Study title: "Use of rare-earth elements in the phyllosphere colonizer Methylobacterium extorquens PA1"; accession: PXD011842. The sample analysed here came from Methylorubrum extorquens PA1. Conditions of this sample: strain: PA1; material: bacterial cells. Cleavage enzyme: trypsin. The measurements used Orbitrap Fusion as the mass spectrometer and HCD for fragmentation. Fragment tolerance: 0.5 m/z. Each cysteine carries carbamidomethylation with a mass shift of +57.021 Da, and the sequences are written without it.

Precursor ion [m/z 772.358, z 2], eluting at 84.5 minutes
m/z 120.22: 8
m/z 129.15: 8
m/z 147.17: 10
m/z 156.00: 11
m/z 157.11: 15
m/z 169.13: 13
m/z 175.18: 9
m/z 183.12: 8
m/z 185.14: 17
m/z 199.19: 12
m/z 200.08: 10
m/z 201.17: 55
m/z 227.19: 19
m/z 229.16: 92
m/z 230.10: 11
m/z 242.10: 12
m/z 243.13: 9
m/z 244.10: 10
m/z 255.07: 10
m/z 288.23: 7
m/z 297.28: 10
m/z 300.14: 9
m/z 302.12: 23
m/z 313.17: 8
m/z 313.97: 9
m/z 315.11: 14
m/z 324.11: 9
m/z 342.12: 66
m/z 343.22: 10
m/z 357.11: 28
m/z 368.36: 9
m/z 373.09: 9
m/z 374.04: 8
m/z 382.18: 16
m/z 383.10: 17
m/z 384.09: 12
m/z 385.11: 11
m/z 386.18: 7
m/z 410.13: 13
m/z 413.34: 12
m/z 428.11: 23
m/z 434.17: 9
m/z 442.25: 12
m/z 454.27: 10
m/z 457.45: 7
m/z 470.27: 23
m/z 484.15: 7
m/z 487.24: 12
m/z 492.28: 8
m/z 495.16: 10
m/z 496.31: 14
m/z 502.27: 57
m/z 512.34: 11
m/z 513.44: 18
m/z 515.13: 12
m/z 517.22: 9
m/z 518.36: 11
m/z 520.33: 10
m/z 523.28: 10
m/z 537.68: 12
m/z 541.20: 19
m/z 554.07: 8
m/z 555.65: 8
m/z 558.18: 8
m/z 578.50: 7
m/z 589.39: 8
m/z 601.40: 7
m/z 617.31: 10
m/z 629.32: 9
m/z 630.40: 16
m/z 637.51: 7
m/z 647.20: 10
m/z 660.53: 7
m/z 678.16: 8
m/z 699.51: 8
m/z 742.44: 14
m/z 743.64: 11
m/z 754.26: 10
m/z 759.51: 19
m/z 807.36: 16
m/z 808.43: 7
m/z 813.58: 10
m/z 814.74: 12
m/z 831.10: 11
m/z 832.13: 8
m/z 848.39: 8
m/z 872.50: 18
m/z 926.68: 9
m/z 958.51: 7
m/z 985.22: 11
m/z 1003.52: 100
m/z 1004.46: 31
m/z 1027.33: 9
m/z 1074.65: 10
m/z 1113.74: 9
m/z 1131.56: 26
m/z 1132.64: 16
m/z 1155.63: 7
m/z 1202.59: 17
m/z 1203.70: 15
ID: DLLAGAPVCCLMSH
Confidence: almost certain
Alternatives: none
Molecular formula: C64H106N18O20S3; Monoisotopic mass: 1542.6993 Da; Share of listed intensity explained: 44%; Bond coverage: 10 of 13; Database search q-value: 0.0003
Peak annotations: 156.00: y1 | 201.17: a2 | 229.16: b2 | 243.13: y2 | 342.12: b3 | 413.34: b4 | 442.25: a5 | 470.27: b5 | 487.24: y4 | 502.27: y8++ | 513.44: a6 | 523.28: b6-H2O | 541.20: b6 | 629.32: y5-H2O | 647.20: y5 | 807.36: y6 | 808.43: y6 isotope | 1003.52: y8 | 1004.46: y8 isotope | 1074.65: y9 | 1131.56: y10 | 1132.64: y10 isotope | 1202.59: y11 | 1203.70: y11 isotope